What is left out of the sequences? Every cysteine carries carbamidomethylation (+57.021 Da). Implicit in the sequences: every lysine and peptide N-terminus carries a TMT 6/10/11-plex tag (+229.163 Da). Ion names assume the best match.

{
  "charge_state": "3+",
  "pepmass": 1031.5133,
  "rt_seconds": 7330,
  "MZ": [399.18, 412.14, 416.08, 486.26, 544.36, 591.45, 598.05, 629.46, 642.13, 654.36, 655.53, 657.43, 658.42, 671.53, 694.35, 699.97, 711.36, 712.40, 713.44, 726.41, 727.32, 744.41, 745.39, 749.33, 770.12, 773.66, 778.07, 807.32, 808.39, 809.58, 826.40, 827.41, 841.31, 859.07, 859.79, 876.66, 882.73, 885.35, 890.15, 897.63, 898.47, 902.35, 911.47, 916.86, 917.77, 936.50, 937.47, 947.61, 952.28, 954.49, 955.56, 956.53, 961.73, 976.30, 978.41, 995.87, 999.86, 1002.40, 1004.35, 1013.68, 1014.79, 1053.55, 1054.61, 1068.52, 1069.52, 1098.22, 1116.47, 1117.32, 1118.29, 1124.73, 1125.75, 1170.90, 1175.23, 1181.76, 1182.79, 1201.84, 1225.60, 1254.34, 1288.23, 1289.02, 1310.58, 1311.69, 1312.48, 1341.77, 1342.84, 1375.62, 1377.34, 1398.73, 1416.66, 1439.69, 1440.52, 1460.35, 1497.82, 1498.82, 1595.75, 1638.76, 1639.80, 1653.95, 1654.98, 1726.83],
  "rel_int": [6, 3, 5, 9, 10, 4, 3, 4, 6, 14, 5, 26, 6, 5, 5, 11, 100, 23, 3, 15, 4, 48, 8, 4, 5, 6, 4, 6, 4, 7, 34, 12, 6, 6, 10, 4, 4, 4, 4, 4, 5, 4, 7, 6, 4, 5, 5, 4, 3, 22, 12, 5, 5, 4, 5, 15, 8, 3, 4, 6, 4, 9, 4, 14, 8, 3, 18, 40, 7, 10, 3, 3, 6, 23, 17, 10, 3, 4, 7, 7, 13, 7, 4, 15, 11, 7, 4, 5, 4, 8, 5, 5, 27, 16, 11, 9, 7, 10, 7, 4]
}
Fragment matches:
ion	m/z
y3	399.18
y4	486.26
y6	654.36
y7	711.36
y8	826.40
y9	954.49
y10	1053.55
y11	1124.73
y13	1310.58
y14	1439.69
y16	1595.75
y18^2	876.66
y22^2	1098.22
y24^2	1175.23
b3	544.36
b4	657.43
b5	744.41
b7	898.47
b9	1068.52
b10	1181.76
b11	1341.77
b12	1398.73
b12^2	699.97
b13	1497.82
b15	1653.95
y7-17	694.35
y9-18	936.50
b5-18	726.41
a4	629.46
y6+i	655.53
b4+i	658.42
y7+i	712.40
b5-18+i	727.32
b5+i	745.39
y8+i	827.41
y10+i	1054.61
y11+i	1125.75
b10+i	1182.79
y13+i	1311.69
b11+i	1342.84
y14+i	1440.52
b13+i	1498.82
b15+i	1654.98
Candidate: GEQLSPGGLLCGVGVEGEAVQN(+0.98)GPASHSR
Confidence: very high, 98%
Also possible: n/a
PTMs: deamidation on N22
Formula: C126[13C]4H211N38[15N]O46S
Calculated mass: 3091.5196 Da
Backbone bonds with an ion: 19 of 28
Source protein: Raftlin (RFTN1, Q14699)
Protein positions: 517-545
Neutral mass: 3091.518 Da
Order taken from the database: G1-Q3, P6-G7, G8-L9, G14-V15, G17-E18, P24-A25, H27-R29

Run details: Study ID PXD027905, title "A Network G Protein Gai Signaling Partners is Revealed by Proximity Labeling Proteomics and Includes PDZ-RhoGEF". The sample analysed here came from Homo sapiens. Proteins were cut into peptides with trypsin. Spectra were acquired by CID fragmentation; the instrument was Orbitrap Fusion. The fragment scans are low resolution (about ±0.5 m/z).